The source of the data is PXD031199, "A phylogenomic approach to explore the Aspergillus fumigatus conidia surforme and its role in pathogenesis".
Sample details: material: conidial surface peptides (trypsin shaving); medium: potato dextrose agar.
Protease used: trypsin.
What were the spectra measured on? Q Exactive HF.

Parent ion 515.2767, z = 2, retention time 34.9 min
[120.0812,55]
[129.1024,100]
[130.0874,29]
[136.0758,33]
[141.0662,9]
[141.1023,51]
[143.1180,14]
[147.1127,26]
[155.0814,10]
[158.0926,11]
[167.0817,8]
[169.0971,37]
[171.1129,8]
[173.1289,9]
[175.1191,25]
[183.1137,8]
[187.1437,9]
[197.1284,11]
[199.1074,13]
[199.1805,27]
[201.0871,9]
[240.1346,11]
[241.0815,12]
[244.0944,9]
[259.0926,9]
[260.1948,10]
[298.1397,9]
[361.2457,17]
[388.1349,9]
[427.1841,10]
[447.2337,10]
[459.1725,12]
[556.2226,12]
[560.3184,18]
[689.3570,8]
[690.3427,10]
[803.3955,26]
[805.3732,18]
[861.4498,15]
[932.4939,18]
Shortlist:
#1 PAEEELTLK - 0.50
#2 PAEEEITLK - 0.50
Leucine and isoleucine cannot be told apart here.
Identified fragments (first sequence): [(129.1024, "y1-H2O"), (130.0874, "y1-NH3"), (141.1023, "a2"), (147.1127, "y1"), (169.0971, "b2"), (260.1948, "y2"), (298.1397, "b3"), (361.2457, "y3"), (388.1349, "EEE internal"), (427.1841, "b4"), (459.1725, "AEEE internal"), (556.2226, "b5"), (861.4498, "y7"), (932.4939, "y8")]